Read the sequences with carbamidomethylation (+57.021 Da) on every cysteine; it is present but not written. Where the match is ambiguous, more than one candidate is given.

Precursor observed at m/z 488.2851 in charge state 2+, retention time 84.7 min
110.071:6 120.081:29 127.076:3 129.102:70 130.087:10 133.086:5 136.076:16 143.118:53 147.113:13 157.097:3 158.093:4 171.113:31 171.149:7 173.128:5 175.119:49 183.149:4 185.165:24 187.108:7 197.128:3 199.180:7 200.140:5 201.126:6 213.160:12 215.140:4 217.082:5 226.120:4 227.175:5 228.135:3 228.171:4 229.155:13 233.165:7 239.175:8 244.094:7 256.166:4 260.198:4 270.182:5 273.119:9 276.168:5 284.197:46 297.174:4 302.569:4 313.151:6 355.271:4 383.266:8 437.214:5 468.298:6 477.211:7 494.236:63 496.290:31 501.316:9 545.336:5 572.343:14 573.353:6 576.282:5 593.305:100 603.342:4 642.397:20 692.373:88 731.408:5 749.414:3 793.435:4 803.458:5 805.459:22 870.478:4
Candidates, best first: {"GLIVVGFDR": "very strong"}
Molecular formula: C45H74N12O12
Calculated monoisotopic mass: 974.5549 Da
Matched intensity: 69%
Bonds covered: 6 of 8
From protein: Uncharacterized protein (GEV33_007697, A0A8J6LAU3)
Position in protein: 672-680
Neutral mass: 974.556 Da
Residues whose order the peaks leave open: G1-L2, F7-D8
Explained peaks:
593.305  y5
692.373  y6
129.102  internal VG-CO
494.236  y4
143.118  a2
175.119  y1
284.197  b3
171.113  b2
120.081  imm(F)
185.165  internal IV-CO
805.459  y7
213.160  internal IV
273.119  y2-NH3
383.266  b4
199.180  internal LI-CO
477.211  y4-NH3
437.214  y3
576.282  y5-NH3
227.175  internal LI
355.271  a4
256.166  internal VVG
158.093  y1-NH3
157.097  internal VG

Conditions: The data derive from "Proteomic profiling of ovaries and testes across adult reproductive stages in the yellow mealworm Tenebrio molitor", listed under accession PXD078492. Sample from Tenebrio molitor. The study profiles the proteomes of adult yellow mealworm gonads to follow reproductive ageing. Ovaries and testes were taken from one eclosion cohort at 1, 20 and 50 days after eclosion: newly emerged adults, peak oviposition and post-peak. Experimental condition: material: ovary; time: 1 days post-eclosion. Proteolysis was carried out with trypsin. Spectra were acquired by HCD fragmentation; the instrument was Q Exactive HF.